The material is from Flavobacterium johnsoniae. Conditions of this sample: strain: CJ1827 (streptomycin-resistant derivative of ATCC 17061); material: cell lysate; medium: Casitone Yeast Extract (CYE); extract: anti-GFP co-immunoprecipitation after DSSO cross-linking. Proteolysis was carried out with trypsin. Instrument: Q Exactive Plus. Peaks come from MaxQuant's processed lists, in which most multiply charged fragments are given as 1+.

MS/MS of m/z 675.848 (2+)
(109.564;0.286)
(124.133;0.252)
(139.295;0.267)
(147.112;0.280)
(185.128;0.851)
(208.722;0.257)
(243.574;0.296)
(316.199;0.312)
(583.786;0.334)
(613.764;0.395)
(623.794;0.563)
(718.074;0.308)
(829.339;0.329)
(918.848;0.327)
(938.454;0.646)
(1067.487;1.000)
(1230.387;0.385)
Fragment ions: 147.112 y1, 938.454 y7, 1067.487 y8, 583.786 y9^2+, 185.128 b2
Suggested sequence: IAVEENQEYKK
Confidence: probable
PTMs: none
Elemental formula: C59H95N15O21
Theoretical neutral mass: 1349.6827 Da
Matched intensity: 44%
Cleavages seen: 4 of 10
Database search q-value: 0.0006